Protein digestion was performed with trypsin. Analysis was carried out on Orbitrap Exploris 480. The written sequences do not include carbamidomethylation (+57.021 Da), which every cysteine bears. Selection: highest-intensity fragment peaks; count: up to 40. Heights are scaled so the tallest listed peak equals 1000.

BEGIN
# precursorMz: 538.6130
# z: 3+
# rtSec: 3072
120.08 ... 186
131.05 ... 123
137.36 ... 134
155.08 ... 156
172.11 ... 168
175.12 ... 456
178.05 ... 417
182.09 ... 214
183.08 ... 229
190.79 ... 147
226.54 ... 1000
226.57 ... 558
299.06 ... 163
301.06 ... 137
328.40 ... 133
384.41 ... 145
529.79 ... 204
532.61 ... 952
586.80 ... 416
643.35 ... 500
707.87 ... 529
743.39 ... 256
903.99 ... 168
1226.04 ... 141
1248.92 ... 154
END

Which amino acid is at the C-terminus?
Arginine, i.e. R.

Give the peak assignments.
parent-H2O+++ at 532.61; y11++ at 707.87; y10++ at 643.35; y1 at 175.12; y9++ at 586.80; y12++ at 743.39; b2-NH3 at 183.08; b2-H2O at 182.09; y8++ at 529.79; a2 at 172.11

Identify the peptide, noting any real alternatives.
QAELNQLREEIDR
Assignment confidence: confident, 99%
Other candidates: none found

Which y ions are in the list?
y1, y8, y9, y10, y11 and y12.

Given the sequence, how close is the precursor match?
m/z calculated: 538.6129. Resulting error: +0.2 ppm.

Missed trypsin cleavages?
Cleavage did not occur after R8; the total is 1.